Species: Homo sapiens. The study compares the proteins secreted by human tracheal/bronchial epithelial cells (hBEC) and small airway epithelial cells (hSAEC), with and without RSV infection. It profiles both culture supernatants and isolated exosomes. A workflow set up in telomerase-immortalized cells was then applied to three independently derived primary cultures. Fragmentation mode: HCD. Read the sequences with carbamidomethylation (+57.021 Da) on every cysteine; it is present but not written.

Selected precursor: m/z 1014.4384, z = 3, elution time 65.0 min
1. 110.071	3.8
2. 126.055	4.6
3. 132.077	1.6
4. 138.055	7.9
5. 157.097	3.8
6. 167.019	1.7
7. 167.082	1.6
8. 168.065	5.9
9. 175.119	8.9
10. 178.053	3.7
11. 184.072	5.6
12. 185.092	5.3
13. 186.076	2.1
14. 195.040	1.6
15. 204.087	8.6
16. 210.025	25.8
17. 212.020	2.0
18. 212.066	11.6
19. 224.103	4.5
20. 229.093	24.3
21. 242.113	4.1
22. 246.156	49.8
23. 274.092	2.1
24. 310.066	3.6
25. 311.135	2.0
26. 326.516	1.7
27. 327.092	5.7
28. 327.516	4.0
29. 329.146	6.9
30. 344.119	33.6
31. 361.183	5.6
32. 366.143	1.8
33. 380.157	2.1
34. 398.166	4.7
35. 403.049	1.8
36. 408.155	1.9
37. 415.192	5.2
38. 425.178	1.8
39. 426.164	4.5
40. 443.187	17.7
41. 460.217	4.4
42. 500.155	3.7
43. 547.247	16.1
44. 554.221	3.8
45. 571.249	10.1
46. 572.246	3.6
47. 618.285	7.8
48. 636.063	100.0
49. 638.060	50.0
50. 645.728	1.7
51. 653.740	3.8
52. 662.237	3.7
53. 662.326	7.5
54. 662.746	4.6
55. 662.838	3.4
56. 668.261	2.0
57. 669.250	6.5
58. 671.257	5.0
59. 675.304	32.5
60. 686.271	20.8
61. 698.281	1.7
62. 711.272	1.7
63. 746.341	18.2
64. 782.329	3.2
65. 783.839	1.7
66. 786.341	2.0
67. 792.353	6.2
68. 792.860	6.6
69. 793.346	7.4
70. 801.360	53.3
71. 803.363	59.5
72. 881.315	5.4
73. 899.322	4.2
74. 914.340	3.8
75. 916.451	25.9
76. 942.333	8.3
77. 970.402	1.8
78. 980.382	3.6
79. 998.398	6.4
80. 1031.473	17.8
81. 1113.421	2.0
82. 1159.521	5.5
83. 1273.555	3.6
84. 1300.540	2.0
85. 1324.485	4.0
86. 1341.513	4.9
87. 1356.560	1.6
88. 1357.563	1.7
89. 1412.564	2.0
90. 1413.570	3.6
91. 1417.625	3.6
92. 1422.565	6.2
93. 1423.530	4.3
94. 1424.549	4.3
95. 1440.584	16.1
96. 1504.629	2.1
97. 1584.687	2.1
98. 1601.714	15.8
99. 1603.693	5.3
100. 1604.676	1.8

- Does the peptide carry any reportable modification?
  No, none to report.

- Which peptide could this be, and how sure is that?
  NNDVSCDHPSNTVPSGSNQDLGAGAGEDAR
Assignment confidence: 0.99

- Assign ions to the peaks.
  110.07 [immonium H], 157.10 [PS-CO internal], 167.08 [PS-H2O internal], 175.12 [y1], 185.09 [PS internal], 212.07 [b2-NH3], 224.10 [PSG-H2O internal], 229.09 [b2], 242.11 [PSG internal], 246.16 [y2], 327.09 [b3-NH3], 329.15 [y7-H2O²⁺], 344.12 [b3], 361.18 [y3], 415.19 [a4], 425.18 [b4-H2O], 426.16 [b4-NH3], 443.19 [b4], 500.16 [SCDH internal], 547.25 [y5], 571.25 [PSGSNQ internal], 618.29 [y6], 662.75 [b12-NH3²⁺], 671.26 [b12²⁺], 675.30 [y7], 746.34 [y8], 786.34 [y9-NH3], 792.35 [y17-H2O²⁺], 792.86 [y17-H2O²⁺ isotope], 801.36 [y17²⁺], 803.36 [y9], 914.34 [a8], 916.45 [y10], 942.33 [b8], 1031.47 [y11], 1159.52 [y12], 1324.49 [b12-NH3], 1341.51 [b12], 1417.63 [y15], 1422.57 [b13-H2O], 1440.58 [b13], 1584.69 [y17-NH3], 1601.71 [y17]

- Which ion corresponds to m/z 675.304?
  It is y7 at m/z 675.304: the last 7 residues (GAGEDAR), charge 1+.